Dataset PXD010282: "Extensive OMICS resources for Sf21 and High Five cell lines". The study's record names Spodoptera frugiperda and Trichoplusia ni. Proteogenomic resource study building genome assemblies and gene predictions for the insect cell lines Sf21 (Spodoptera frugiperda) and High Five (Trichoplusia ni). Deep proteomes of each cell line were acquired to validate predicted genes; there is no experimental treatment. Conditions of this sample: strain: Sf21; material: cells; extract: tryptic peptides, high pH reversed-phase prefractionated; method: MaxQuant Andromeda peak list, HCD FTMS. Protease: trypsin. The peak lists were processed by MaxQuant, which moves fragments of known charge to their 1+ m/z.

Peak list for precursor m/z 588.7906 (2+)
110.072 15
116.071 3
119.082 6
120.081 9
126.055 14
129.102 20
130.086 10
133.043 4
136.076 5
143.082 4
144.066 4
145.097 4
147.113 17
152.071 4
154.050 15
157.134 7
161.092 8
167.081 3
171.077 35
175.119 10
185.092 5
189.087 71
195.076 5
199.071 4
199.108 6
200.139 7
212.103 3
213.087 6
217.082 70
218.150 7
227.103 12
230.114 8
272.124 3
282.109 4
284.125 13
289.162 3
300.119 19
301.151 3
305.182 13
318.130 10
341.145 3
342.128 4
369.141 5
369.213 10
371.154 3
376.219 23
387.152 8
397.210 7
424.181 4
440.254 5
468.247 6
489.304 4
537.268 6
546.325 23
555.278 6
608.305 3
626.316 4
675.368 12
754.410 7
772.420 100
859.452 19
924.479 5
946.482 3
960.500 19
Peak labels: 129.102 y1-H2O, 130.086 y1-NH3, 147.113 y1, 167.081 internal SP-H2O, 185.092 internal SP, 189.087 a2, 199.071 b2-H2O, 199.108 internal PE-CO, 200.139 y2-H2O, 212.103 internal ASA-H2O, 217.082 b2, 218.150 y2, 227.103 internal PE, 230.114 internal ASA, 284.125 internal PEG, 300.119 b3-H2O, 305.182 y3, 318.130 b3, 371.154 internal SPEG, 376.219 y4, 387.152 b4-H2O, 397.210 internal PEGI, 468.247 internal PEGIA, 489.304 y5, 546.325 y6, 555.278 internal PEGIAS, 675.368 y7, 754.410 y8-H2O, 772.420 y8, 859.452 y9, 960.500 y10
Rank 1: SETSPEGIASAK, confident, 99%
Mods: none
Theoretical neutral mass: 1175.5670 Da
Error: -0.3 ppm
Share of listed intensity explained: 70%
Backbone bonds with an ion: 10 of 11
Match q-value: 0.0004
Order not fixed by the main ion series: S1-E2